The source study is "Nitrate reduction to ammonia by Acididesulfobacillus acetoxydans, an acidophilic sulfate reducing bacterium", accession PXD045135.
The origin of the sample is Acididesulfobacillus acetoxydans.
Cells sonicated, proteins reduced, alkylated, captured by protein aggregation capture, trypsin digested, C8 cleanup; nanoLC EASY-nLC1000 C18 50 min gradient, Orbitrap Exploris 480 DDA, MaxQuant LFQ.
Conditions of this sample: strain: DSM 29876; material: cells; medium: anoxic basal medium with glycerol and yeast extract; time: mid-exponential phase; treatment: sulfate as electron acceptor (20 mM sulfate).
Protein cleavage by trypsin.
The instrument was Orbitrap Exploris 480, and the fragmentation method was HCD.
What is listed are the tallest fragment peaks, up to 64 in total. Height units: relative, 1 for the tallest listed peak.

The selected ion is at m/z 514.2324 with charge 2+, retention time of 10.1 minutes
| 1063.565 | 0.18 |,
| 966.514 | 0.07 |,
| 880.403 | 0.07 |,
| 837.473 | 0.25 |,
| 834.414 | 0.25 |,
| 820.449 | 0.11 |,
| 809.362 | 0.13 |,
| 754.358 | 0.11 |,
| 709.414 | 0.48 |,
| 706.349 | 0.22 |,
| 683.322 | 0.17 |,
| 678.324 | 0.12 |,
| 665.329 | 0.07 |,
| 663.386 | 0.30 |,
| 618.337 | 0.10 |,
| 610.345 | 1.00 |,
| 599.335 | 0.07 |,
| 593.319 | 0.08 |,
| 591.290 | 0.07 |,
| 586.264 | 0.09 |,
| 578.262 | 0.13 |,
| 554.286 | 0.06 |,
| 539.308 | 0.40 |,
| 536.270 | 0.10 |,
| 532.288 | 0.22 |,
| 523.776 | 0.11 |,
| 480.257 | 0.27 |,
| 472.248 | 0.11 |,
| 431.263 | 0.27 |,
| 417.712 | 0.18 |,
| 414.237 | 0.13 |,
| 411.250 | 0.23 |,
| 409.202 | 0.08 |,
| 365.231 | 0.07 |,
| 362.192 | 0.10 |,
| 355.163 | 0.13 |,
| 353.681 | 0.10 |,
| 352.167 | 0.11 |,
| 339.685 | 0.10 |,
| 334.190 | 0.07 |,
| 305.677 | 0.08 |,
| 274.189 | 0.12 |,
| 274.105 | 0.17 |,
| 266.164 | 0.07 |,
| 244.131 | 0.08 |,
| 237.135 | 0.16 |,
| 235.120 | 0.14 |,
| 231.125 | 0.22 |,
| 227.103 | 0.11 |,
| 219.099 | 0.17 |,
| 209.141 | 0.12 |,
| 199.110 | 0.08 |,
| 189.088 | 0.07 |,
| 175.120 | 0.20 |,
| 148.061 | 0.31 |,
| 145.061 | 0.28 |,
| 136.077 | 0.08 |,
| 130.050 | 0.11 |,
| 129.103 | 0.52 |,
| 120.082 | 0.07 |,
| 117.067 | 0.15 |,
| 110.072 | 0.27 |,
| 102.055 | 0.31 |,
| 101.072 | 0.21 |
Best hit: SGEAPHVMAE (prob. 99%)
Chemical formula: C42H66N12O16S | Theoretical neutral mass: 1026.4440 Da | Mass error: +6.0 ppm | Intensity explained: 22% | Bond coverage: 7 of 9 | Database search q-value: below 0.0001 | From protein: Drug resistance transporter EmrB/QacA subfamily (DEACI_0229, A0A8S0VVJ1) | Residues: 503-512 | Neutral mass: 1026.450 Da
Fragment assignments:
102.055,Imm-E
110.072,Imm-H
117.067,a2
130.050,y1-H2O
145.061,b2
148.061,y1
219.099,y2
274.105,b3
586.264,y5
678.324,b7
683.322,y6
754.358,y7
809.362,b8
880.403,b9
Likely co-fragmented peptide: KHVDPEQVAQHVR/3 at m/z 514.95, with y1 175.120, b2 266.164, y2 274.189, b3 365.231, y3 411.250, b4 480.257, y4 539.308, y5 610.345, y6 709.414, b7 834.414, y7 837.473, y8 966.514, y9 1063.565